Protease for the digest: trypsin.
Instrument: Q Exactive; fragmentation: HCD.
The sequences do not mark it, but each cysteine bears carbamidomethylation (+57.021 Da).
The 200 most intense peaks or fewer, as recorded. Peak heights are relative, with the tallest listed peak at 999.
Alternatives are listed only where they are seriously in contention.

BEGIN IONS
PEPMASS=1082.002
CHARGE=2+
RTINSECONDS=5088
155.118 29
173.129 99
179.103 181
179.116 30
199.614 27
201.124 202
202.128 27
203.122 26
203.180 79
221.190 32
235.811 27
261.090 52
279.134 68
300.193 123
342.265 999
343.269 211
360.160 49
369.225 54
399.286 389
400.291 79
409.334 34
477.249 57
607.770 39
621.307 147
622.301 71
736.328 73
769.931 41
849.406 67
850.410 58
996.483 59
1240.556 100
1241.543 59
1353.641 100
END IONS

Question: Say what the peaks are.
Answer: y4 477.249 | y6 621.307 | y7 736.328 | y8 849.406 | y9 996.483 | y11 1240.556 | y12 1353.641 | b2 201.124 | b3 300.193 | a2 173.129 | VME internal 360.160 | b2 iso1 202.128 | y8 iso1 850.410

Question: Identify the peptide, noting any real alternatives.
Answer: TVVMESYIDEFIDGSGWSK
Estimated confidence: 99%

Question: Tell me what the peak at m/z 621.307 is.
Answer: What appears at m/z 621.307 is y6, namely the last 6 residues (GSGWSK), charge 1+.

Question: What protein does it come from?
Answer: Probable pectinesterase/pectinesterase inhibitor 12 (PME12, O48711, Arabidopsis thaliana), residues 462 to 480 (other genes whose proteins hold it: 3).

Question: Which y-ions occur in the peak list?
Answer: y4, y6, y7, y8, y9, y11 and y12.

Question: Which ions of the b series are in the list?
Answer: b2 and b3.